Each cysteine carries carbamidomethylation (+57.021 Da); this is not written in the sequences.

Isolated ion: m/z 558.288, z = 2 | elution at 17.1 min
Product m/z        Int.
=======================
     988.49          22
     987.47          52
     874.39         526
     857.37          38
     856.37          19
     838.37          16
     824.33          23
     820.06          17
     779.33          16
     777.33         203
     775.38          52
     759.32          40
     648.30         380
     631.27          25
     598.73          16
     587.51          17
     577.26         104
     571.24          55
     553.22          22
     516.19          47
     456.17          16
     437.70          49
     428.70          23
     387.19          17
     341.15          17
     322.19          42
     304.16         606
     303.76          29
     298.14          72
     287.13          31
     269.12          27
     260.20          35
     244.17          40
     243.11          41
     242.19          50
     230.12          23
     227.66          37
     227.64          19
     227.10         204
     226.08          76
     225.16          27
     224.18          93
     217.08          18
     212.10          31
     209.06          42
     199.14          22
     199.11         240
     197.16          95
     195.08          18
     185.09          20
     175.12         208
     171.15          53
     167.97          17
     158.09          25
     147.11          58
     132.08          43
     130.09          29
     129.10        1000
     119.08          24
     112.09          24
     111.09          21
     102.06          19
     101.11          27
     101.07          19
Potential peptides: {"KLPEAGTDER": "firm"}
Modified residues: none; Chemical formula: C46H78N14O18; Matched intensity: 60%; Bonds covered: 7 of 9; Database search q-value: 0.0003; From protein: LD30155p (lost, Q9VN21); Precursor neutral mass: 1114.561 Da; Residues whose order the peaks leave open: G6-D8
Ion assignments: a1 at 101.11; E immonium at 102.06; R-NH3 immonium at 112.09; y1-NH3 at 158.09; y1 at 175.12; internal-PE-CO at 199.11; internal-AGT-H2O at 212.10; internal-TD at 217.08; b2-H2O at 224.18; b2-NH3 at 225.16; internal-PE at 227.10; internal-AGT at 230.12; b2 at 242.19; y2-NH3 at 287.13; internal-PEA at 298.14; y2 at 304.16; y8-H2O²⁺ at 428.70; y8²⁺ at 437.70; internal-PEAGTD at 571.24; y5 at 577.26; y6-NH3 at 631.27; y6 at 648.30; y7-H2O at 759.32; y7 at 777.33; y8-H2O at 856.37; y8-NH3 at 857.37; y8 at 874.39; y9 at 987.47

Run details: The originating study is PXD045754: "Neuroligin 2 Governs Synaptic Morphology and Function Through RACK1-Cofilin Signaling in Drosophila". Origin (species): Drosophila melanogaster. Recorded for this sample: extract: affinity pull-down. The proteins were cleaved with trypsin. Fragmentation was carried out by HCD, with Q Exactive as the instrument.